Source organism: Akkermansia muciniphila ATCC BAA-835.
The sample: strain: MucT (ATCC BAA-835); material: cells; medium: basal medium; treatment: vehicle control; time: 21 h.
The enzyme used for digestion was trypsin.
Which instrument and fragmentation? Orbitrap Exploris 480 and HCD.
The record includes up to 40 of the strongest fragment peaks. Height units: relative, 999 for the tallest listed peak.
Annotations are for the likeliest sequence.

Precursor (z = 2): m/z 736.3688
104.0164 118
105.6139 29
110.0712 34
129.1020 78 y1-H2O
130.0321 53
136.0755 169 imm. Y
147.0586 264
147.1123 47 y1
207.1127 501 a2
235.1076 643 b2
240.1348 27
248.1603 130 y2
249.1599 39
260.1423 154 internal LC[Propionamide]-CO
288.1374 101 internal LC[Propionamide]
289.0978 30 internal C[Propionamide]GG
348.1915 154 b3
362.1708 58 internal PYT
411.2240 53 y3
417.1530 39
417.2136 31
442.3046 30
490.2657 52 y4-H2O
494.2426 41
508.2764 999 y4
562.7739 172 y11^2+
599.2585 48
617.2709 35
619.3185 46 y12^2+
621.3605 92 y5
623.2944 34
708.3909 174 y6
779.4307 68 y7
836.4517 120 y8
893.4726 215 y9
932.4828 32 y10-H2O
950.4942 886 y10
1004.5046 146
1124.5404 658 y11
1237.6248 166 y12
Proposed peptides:
1. AYLC[Propionamide]GGGASLPYTK, probability 0.90
Calculated monoisotopic mass: 1470.7177 Da; Precursor error: +3.6 ppm; Explained intensity: 86%; Source protein: Cell division protein FtsA (Amuc_1101, B2UR42); Taxon: Akkermansia muciniphila; Residues whose order the peaks leave open: A1-Y2